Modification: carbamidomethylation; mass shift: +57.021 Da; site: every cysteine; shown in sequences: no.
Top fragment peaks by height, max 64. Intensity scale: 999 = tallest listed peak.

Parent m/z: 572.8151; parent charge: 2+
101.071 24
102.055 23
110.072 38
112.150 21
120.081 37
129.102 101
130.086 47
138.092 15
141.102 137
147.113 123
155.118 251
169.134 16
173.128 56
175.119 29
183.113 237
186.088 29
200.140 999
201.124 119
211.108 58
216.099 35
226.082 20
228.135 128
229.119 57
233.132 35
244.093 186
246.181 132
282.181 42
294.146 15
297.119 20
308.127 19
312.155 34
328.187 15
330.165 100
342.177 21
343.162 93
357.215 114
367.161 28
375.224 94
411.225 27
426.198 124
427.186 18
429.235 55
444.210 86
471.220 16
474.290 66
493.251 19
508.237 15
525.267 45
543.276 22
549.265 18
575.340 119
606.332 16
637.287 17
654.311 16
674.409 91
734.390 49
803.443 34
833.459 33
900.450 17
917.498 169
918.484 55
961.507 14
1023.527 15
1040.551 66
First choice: NINEVTVEVK, probability 99%
Modifications: none; Elemental formula: C49H85N13O18; Calculated mass: 1143.6136 Da; Precursor mass error: +1.8 ppm; Cleavages seen: 8 of 9
Fragment assignments:
102.055 → E immonium
129.102 → y1-H2O
130.086 → y1-NH3
147.113 → y1
173.128 → int. VT-CO
183.113 → int. VT-H2O
200.140 → a2
201.124 → int. VT
211.108 → b2-NH3
216.099 → int. NE-CO
226.082 → int. NE-H2O
228.135 → b2
229.119 → int. EV
244.093 → int. NE
246.181 → y2
312.155 → int. EVT-H2O
328.187 → int. VEV
330.165 → int. EVT
342.177 → b3
343.162 → int. NEV
357.215 → y3-H2O
375.224 → y3
429.235 → int. EVTV
444.210 → int. NEVT
471.220 → b4
474.290 → y4
575.340 → y5
654.311 → b6-NH3
674.409 → y6
803.443 → y7
917.498 → y8
Another precursor seems to contribute: GQQVQIGGGFR (2+, m/z 573.81): y1 175.119, b2 186.088, y5 493.251, y6 606.332, y7 734.390, y8 833.459

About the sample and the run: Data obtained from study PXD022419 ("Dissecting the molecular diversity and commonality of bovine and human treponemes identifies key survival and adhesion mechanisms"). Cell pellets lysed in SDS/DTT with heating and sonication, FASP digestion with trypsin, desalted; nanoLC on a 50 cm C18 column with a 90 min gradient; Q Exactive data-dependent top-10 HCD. Digestion enzyme: trypsin. Spectra were acquired on Q Exactive.